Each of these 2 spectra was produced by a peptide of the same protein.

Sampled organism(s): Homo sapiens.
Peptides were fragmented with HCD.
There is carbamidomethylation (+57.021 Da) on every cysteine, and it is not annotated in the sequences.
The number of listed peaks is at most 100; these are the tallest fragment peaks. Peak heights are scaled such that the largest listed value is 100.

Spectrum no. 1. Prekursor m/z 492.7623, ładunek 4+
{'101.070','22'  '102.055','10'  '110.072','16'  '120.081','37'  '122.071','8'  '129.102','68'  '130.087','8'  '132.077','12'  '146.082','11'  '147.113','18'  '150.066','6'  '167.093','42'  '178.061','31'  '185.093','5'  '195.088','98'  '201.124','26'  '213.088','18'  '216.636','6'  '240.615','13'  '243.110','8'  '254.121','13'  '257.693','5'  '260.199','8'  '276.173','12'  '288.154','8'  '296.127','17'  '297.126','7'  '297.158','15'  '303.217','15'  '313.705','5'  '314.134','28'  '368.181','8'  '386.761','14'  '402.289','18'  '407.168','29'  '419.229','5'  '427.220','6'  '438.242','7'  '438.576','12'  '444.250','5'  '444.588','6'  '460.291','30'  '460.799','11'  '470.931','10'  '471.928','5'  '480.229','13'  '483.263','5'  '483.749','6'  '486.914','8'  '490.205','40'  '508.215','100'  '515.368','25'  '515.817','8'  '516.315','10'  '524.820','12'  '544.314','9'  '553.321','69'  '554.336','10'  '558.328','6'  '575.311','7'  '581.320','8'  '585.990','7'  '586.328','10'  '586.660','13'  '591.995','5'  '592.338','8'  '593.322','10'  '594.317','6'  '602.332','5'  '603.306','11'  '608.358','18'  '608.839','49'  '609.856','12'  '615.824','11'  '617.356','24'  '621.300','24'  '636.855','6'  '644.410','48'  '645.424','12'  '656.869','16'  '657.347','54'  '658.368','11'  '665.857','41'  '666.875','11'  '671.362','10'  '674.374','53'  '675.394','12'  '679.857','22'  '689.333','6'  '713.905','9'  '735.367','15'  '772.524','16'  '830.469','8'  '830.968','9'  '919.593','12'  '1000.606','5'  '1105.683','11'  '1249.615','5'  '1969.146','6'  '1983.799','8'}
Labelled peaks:
- 147.113: y1 +K
- 303.217: y2 +R
- 402.289: y3 +V
- 515.368: y4 +L
- 644.410: y5 +E
- 386.761: y6^2 +K
- 460.291: y7^2 +F
- 524.820: y8^2 +E
- 553.321: y9^2 +G
- 617.356: y10^2 +Q
- 674.374: y11^2 +N
- 591.995: y15^3
- 195.088: b2 +GH
- 407.168: b4 +PD
- 508.215: b5 +T
- 621.300: b6 +L
- 368.181: b7^2 +N
- 129.102: y1-18
- 130.087: y1-17
- 313.705: y5-18^2
- 544.314: y9-18^2
- 608.358: y10-18^2
- 608.839: y10-17^2
- 665.857: y11-17^2
- 490.205: b5-18
- 167.093: a2
- 185.093: int(PD-28)
- 213.088: int(PD)
- 243.110: int(NQ)
- 276.173: int(FK)
- 296.127: int(PDT-18)
- 314.134: int(PDT)
- 427.220: int(PDTL)
- 101.070: Imm-Q
- 102.055: Imm-E
- 110.072: Imm-H
- 120.081: Imm-F
Match: GHPDTLNQGEFKELVRK (secure, 99%)

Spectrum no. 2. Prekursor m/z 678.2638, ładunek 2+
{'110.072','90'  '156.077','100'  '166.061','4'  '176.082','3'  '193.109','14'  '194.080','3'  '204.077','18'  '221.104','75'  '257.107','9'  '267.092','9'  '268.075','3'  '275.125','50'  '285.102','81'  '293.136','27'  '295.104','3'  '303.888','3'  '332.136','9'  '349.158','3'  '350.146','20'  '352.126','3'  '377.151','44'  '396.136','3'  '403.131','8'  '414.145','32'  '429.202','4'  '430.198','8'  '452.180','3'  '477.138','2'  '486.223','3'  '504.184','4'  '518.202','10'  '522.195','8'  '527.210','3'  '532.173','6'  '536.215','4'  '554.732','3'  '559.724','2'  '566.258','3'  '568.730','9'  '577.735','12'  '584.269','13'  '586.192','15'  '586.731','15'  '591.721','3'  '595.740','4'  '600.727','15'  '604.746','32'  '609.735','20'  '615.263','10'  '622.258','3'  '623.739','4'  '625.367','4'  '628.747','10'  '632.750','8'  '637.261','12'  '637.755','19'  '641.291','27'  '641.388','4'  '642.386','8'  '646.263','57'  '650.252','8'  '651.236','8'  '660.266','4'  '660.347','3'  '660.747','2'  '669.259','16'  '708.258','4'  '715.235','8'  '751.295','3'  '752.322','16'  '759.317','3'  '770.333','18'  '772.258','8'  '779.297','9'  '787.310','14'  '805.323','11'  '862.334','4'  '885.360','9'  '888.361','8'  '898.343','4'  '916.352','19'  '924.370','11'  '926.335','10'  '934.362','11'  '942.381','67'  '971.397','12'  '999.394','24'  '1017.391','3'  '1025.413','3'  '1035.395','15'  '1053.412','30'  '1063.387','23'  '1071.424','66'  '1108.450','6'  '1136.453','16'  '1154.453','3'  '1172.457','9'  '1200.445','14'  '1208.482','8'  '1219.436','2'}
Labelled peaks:
- 156.077: y1 +H
- 293.136: y2 +H
- 430.198: y3 +H
- 584.269: y5 +PG
- 641.291: y6 +G
- 770.333: y7 +E
- 885.360: y8 +D
- 942.381: y9 +G
- 1071.424: y10 +E
- 536.215: y10^2
- 1208.482: y11 +H
- 604.746: y11^2
- 285.102: b2 +M[Oxidation]H
- 414.145: b3 +E
- 586.192: b5 +GD
- 715.235: b6 +E
- 772.258: b7 +G
- 926.335: b9 +PG
- 1063.387: b10 +H
- 1200.445: b11 +H
- 600.727: b11^2
- 275.125: y2-18
- 752.322: y7-18
- 924.370: y9-18
- 1053.412: y10-18
- 527.210: y10-18^2
- 595.740: y11-18^2
- 221.104: b2-64
- 267.092: b2-18
- 350.146: b3-64
- 396.136: b3-18
- 522.195: b5-64
- 651.236: b6-64
- 708.258: b7-64
- 862.334: b9-64
- 999.394: b10-64
- 1136.453: b11-64
- 591.721: b11-18^2
- 257.107: a2
- 898.343: a9
- 1035.395: a10
- 1172.457: a11
- 646.263: p-64^2
- 669.259: p-18^2
- 429.202: int(PGHH)
- 110.072: Imm-H
Match: M[Oxidation]HEGDEGPGHHH (secure, 99%)

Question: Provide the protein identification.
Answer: Protein S100-A9 (S100A9, P06702).

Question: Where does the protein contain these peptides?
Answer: GHPDTLNQGEFKELVRK (27-43), MHEGDEGPGHHH (94-105).

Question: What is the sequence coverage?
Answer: 29/114 residues (25%).